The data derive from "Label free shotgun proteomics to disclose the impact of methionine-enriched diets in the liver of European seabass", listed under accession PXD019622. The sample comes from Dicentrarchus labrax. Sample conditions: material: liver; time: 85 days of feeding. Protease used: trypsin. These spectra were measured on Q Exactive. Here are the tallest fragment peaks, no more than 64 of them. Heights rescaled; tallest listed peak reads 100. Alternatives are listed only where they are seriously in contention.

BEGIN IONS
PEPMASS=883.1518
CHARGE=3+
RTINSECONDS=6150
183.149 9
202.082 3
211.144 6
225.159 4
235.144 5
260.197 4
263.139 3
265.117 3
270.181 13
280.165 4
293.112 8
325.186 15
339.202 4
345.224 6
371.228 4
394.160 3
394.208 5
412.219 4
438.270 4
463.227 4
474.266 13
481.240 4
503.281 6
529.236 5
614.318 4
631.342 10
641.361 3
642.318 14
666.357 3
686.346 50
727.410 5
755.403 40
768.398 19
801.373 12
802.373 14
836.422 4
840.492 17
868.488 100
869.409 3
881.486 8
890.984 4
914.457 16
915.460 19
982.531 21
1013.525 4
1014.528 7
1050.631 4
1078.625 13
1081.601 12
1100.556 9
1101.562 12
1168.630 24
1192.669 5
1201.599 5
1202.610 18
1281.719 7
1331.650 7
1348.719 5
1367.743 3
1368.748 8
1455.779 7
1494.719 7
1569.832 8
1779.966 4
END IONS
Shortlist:
1. RNEELILPINSSLSVTLHQDQLK 99%
Mods: none; Formula: C115H195N33O38; Error: -0.2 ppm; Bonds covered: 16 of 22; Source protein: Diphosphomevalonate decarboxylase (mvda, A0A8P4KAE7); Taxon: Dicentrarchus labrax; Neutral mass: 2646.434 Da
Ion assignments:
* 183.149 = internal-LP-CO
* 202.082 = internal-NS
* 211.144 = internal-LP
* 260.197 = y2
* 325.186 = internal-PIN
* 371.228 = y3-NH3
* 412.219 = internal-PINS
* 438.270 = internal-LPIN
* 474.266 = b8-H2O²⁺
* 503.281 = y4
* 529.236 = b4
* 614.318 = y5-NH3
* 631.342 = y5
* 641.361 = y11²⁺
* 642.318 = b5
* 727.410 = a6
* 755.403 = b6
* 768.398 = y6
* 840.492 = a7
* 868.488 = b7
* 881.486 = y7
* 982.531 = y8
* 1050.631 = a9
* 1078.625 = b9
* 1081.601 = y9
* 1168.630 = y10
* 1192.669 = b10
* 1281.719 = y11
* 1348.719 = b12-H2O
* 1368.748 = y12
* 1455.779 = y13
* 1569.832 = y14
* 1779.966 = y16